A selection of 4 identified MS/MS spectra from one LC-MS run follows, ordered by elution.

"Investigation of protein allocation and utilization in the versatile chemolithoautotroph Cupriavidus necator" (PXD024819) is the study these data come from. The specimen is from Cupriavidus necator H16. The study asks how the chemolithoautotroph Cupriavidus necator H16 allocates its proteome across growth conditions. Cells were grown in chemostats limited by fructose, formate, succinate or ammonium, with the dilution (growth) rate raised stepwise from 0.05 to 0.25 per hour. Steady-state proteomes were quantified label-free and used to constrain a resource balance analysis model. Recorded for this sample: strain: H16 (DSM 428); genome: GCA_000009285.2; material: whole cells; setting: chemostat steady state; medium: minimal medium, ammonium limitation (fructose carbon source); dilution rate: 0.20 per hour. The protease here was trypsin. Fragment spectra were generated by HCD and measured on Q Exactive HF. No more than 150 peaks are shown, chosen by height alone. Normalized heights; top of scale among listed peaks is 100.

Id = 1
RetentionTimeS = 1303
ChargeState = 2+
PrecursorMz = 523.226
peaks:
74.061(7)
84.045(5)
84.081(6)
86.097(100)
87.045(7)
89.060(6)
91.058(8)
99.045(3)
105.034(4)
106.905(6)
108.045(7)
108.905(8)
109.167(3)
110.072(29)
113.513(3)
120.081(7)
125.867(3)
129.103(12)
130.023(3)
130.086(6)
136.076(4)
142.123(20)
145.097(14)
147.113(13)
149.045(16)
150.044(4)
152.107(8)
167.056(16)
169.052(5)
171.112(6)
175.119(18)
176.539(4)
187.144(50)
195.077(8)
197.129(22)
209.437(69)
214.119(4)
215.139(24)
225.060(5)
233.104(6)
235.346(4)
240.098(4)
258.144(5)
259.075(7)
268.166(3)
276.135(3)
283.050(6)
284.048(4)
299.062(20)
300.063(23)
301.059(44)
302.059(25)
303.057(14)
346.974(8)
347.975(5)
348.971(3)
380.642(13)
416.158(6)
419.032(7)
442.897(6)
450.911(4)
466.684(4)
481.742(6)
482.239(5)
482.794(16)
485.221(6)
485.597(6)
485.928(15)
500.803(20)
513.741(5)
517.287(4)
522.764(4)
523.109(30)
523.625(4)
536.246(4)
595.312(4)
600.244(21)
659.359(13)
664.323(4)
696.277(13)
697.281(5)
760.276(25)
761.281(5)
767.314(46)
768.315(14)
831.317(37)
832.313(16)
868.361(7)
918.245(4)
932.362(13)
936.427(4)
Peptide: LTAC(+57.02)DM(+15.99)YR (99%)
PTMs: carbamidomethylation on C4 and oxidation on M6
Intensity explained: 40%
Residues the ladder does not order: M6-Y7
Fragment annotation: imm T = 74.061, imm L/I = 86.097, imm Y = 136.076, y1 = 175.119, a2 = 187.144, b2-H2O = 197.129, b2 = 215.139, b3-H2O = 268.166, y5^2+ = 380.642, y6^2+ = 416.158, y7^2+ = 466.684, y3 = 485.221, y4-CH4SO = 536.246, y4 = 600.244, y5-CH4SO = 696.277, y5-CH4SO 13C = 697.281, y5 = 760.276, y5 13C = 761.281, y6-CH4SO = 767.314, y6-CH4SO 13C = 768.315, y6 = 831.317, y7-CH4SO = 868.361, y7 = 932.362

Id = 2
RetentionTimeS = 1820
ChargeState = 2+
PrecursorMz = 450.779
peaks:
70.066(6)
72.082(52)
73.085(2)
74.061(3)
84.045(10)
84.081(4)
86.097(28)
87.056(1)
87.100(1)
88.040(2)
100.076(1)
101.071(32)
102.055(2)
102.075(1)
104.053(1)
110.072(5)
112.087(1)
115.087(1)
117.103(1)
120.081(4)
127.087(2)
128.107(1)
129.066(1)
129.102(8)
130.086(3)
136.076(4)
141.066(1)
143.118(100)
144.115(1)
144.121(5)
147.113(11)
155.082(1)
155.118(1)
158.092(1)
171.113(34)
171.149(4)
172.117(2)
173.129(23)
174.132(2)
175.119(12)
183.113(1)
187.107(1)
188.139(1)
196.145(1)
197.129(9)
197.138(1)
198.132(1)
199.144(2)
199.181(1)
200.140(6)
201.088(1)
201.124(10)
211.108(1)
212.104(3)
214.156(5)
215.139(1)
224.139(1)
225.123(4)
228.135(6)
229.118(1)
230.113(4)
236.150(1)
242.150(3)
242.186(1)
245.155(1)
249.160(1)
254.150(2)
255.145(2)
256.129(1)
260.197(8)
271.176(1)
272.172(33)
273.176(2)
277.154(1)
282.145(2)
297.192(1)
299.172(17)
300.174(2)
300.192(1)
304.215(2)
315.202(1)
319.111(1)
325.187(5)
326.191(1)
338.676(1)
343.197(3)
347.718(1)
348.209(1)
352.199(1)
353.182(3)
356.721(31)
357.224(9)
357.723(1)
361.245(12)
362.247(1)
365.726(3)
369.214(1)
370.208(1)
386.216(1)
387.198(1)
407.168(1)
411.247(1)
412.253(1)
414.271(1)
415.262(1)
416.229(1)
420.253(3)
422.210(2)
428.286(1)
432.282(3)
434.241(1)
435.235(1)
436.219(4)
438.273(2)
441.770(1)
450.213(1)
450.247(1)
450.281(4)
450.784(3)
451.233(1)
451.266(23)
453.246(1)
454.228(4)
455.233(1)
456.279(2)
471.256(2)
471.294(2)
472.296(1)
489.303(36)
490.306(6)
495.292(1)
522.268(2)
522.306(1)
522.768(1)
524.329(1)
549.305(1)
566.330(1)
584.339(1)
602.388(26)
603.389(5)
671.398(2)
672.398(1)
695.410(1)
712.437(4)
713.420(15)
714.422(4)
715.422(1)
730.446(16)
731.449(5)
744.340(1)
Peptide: AVQLGATLK (99%)
PTMs: none
Intensity explained: 71%
Residues the ladder does not order: none
Fragment annotation: imm V = 72.082, imm V 13C = 73.085, imm T = 74.061, imm Q-NH3 = 84.045, imm K-NH3 = 84.081, imm L/I = 86.097, imm L/I 13C = 87.100, imm Q = 101.071, imm Q 13C = 102.075, GA internal = 129.066, y1-H2O = 129.102, y1-NH3 = 130.086, a2 = 143.118, a2 13C = 144.121, y1 = 147.113, b2 = 171.113, b2 13C = 172.117, TL-H2O internal = 197.129, TL-H2O internal 13C = 198.132, VQ-CO internal = 200.140, GAT-H2O internal = 212.104, QL-CO internal = 214.156, TL internal = 215.139, VQ internal = 228.135, GAT internal = 230.113, y5-H2O^2+ = 236.150, QL internal = 242.150, y2-H2O = 242.186, y5^2+ = 245.155, y2 = 260.197, a3 = 271.176, b3-NH3 = 282.145, b3 = 299.172, b3 13C = 300.174, LGAT internal = 343.197, y7-H2O^2+ = 356.721, y7-H2O^2+ 13C = 357.224, y7-H2O^2+ 13C2 = 357.723, y3 = 361.245, y3 13C = 362.247, y7^2+ = 365.726, QLGA internal = 370.208, b4 = 412.253, y4-H2O = 414.271, y8^2+ = 415.262, y4 = 432.282, precursor-H2O^2+ = 441.770, y5-H2O = 471.294, y5-H2O 13C = 472.296, y5 = 489.303, y5 13C = 490.306, b6-H2O = 522.306, y6 = 602.388, y6 13C = 603.389, y7-H2O = 712.437, y7-NH3 = 713.420, y7-NH3 13C = 714.422, y7-NH3 13C2 = 715.422, y7 = 730.446, y7 13C = 731.449

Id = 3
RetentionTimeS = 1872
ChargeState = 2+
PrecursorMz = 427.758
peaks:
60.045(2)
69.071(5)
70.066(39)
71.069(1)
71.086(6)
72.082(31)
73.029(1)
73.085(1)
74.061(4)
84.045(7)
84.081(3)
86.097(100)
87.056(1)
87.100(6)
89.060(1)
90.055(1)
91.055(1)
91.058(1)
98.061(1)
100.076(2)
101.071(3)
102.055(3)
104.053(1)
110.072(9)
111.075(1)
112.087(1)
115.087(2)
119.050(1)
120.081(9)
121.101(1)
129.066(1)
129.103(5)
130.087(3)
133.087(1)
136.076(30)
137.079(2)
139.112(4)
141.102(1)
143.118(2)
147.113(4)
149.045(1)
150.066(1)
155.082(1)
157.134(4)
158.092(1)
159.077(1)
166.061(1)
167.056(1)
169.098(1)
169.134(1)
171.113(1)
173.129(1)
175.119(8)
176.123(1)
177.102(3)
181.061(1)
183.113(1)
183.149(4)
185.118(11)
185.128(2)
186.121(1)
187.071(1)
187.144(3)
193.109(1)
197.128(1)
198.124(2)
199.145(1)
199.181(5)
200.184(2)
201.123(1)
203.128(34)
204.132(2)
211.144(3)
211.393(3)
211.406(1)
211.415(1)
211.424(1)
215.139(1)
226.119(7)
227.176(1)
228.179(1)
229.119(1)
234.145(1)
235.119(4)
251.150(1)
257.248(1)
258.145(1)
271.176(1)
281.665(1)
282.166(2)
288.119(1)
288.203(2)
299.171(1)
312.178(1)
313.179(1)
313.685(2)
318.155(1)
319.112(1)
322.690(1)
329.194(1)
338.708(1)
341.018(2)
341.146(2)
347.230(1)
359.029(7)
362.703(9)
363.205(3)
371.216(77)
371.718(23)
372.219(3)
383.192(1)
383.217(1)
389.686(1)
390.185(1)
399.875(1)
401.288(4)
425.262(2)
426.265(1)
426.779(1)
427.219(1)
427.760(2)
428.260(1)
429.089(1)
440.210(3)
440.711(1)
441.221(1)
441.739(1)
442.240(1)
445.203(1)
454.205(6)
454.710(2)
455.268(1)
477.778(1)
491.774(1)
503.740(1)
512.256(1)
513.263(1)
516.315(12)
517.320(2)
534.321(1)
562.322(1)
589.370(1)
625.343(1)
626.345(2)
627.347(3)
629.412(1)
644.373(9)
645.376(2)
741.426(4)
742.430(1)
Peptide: IPQDIIR (98%)
PTMs: none
Intensity explained: 56%
Residues the ladder does not order: none
Fragment annotation: imm P = 70.066, imm P 13C = 71.069, imm Q-NH3 = 84.045, imm L/I = 86.097, imm L/I 13C = 87.100, imm Q = 101.071, imm R-NH3 = 112.087, y1-NH3 = 158.092, y1 = 175.119, y1 13C = 176.123, a2 = 183.149, PQ-CO internal = 198.124, II-CO internal = 199.181, II-CO internal 13C = 200.184, DI-CO internal = 201.123, b2 = 211.144, PQ internal = 226.119, II internal = 227.176, II internal 13C = 228.179, DI internal = 229.119, y2-NH3 = 271.176, y2 = 288.203, y5-H2O^2+ = 313.685, y5^2+ = 322.690, PQD internal = 341.146, y6-NH3^2+ = 362.703, y6-NH3^2+ 13C = 363.205, y6^2+ = 371.216, y6^2+ 13C = 371.718, y6^2+ 13C2 = 372.219, y3 = 401.288, precursor^2+ = 427.760, precursor^2+ 13C = 428.260, y4 = 516.315, y4 13C = 517.320, y5-NH3 = 627.347, y5 = 644.373, y5 13C = 645.376, y6 = 741.426, y6 13C = 742.430

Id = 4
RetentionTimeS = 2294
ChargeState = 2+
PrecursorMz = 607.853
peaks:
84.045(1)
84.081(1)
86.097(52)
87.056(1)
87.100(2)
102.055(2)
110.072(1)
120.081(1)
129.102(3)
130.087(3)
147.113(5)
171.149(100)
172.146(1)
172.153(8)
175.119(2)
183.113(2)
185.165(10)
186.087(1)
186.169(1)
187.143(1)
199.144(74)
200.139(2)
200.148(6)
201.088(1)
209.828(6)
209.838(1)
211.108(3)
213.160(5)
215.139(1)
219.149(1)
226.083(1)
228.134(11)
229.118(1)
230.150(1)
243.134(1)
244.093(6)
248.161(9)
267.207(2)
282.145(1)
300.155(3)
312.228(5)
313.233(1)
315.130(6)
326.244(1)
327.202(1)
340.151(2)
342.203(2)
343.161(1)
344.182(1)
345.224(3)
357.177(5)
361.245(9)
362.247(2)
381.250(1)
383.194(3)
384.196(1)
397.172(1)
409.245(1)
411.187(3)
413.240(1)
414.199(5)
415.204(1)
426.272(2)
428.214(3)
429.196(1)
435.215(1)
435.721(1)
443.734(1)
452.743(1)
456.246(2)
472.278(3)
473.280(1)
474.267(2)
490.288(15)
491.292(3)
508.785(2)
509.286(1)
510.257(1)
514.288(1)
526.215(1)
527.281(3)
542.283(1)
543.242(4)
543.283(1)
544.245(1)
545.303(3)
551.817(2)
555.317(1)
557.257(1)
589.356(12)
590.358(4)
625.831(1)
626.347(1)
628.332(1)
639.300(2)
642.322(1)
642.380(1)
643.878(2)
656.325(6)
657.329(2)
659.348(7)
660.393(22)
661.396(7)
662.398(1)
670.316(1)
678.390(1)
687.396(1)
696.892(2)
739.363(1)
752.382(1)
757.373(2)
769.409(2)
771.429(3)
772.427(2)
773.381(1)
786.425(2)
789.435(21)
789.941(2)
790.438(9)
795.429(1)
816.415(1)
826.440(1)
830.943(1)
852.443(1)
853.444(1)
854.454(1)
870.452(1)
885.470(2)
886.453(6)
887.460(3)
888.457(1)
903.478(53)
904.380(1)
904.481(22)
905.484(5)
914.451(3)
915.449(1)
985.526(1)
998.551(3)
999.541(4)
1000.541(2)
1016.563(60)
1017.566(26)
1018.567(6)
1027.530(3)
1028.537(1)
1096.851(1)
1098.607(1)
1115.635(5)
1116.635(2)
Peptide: VVINEAVELTK (99%)
PTMs: none
Intensity explained: 87%
Residues the ladder does not order: none
Fragment annotation: imm E-H2O = 84.045, imm K-NH3 = 84.081, imm L/I = 86.097, imm N = 87.056, imm L/I 13C = 87.100, imm E = 102.055, y1-H2O = 129.102, y1-NH3 = 130.087, y1 = 147.113, a2 = 171.149, a2 13C = 172.153, VI-CO internal = 185.165, VI-CO internal 13C = 186.169, LT-CO internal = 187.143, b2 = 199.144, IN-CO internal = 200.139, b2 13C = 200.148, EA internal = 201.088, VE-H2O internal = 211.108, VI internal = 213.160, LT internal = 215.139, NE-H2O internal = 226.083, IN internal = 228.134, VE internal = 229.118, y2-H2O = 230.150, EL internal = 243.134, NE internal = 244.093, y2 = 248.161, EAV-H2O internal = 282.145, EAV internal = 300.155, b3 = 312.228, b3 13C = 313.233, NEA internal = 315.130, VIN internal = 327.202, VEL internal = 342.203, ELT internal = 344.182, INE internal = 357.177, y3 = 361.245, y3 13C = 362.247, b4-NH3 = 409.245, AVEL internal = 413.240, NEAV internal = 414.199, NEAV internal 13C = 415.204, b4 = 426.272, INEA internal = 428.214, EAVE internal = 429.196, y8-NH3^2+ = 443.734, VINE internal = 456.246, y4-H2O = 472.278, y4-H2O 13C = 473.280, y4 = 490.288, y4 13C = 491.292, y9^2+ = 508.785, y9^2+ 13C = 509.286, b5 = 555.317, y5 = 589.356, y5 13C = 590.358, b6 = 626.347, y6-H2O = 642.380, y6 = 660.393, y6 13C = 661.396, y6 13C2 = 662.398, y7-H2O = 771.429, y7-H2O 13C = 772.427, y7 = 789.435, y7 13C = 790.438, y8-H2O = 885.470, y8-NH3 = 886.453, y8-NH3 13C = 887.460, y8-NH3 13C2 = 888.457, y8 = 903.478, y8 13C = 904.481, y8 13C2 = 905.484, y9-H2O = 998.551, y9-NH3 = 999.541, y9-NH3 13C = 1000.541, y9 = 1016.563, y9 13C = 1017.566, y9 13C2 = 1018.567, y10-NH3 = 1098.607, y10 = 1115.635, y10 13C = 1116.635